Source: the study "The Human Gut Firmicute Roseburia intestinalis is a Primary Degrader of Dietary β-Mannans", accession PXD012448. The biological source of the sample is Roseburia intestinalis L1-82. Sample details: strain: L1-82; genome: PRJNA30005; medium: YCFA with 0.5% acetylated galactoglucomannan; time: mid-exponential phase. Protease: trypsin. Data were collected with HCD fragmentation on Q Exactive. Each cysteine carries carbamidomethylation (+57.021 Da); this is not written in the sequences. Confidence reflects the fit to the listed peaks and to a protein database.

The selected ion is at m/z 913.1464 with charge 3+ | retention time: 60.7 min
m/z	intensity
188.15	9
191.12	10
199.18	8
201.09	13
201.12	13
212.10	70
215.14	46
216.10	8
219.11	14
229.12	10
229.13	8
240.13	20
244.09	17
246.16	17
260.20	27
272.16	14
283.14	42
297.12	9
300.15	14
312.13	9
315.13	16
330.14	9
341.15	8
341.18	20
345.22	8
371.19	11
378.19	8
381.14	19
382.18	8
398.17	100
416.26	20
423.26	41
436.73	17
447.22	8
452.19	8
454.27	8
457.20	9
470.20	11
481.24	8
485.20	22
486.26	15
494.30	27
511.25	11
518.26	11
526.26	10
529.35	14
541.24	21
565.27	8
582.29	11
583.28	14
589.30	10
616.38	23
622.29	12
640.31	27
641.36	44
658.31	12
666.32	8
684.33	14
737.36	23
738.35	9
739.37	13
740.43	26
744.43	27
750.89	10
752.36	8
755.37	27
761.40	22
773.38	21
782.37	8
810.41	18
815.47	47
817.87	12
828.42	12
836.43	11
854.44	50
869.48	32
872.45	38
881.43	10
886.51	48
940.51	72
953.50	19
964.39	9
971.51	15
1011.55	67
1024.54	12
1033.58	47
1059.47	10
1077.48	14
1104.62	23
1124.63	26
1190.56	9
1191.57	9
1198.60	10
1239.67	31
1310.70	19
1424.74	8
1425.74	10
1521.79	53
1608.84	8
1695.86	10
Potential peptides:
1) TIGGGGTGTAVVASSPNADLAAEVFAYIK (secure, 99%)
Mods: none
Elemental formula: C121H193N31O41
Error: +7.4 ppm
Explained intensity: 59%
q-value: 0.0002
Protein: Arabinose-binding protein (araN, C7G8R2)
Measured neutral mass: 2736.417 Da
Ions assigned: 260.20 is y2; 423.26 is y3; 494.30 is y4; 641.36 is y5; 740.43 is y6; 869.48 is y7; 940.51 is y8; 1011.55 is y9; 1124.63 is y10; 1239.67 is y11; 1310.70 is y12; 1424.74 is y13; 1521.79 is y14; 761.40 is y14++; 1608.84 is y15; 1695.86 is y16; 215.14 is b2; 272.16 is b3; 773.38 is b10; 872.45 is b11; 971.51 is b12; 526.26 is b7-H2O; 583.28 is b8-H2O; 684.33 is b9-H2O; 755.37 is b10-H2O; 854.44 is b11-H2O; 953.50 is b12-H2O; 1024.54 is b13-H2O; 1198.60 is b15-H2O; 191.12 is FA-CO internal; 201.09 is AE internal; 201.12 is DL-CO internal; 212.10 is PN internal; 216.10 is GGT internal; 219.11 is FA internal; 229.12 is DL internal; 283.14 is PNA internal; 300.15 is ADL internal; 371.19 is ADLA internal; 382.18 is FAY internal; 398.17 is PNAD internal; 447.22 is AEVF internal; 481.24 is VFAY internal; 511.25 is PNADL internal; 582.29 is PNADLA internal; 1425.74 is y13 13C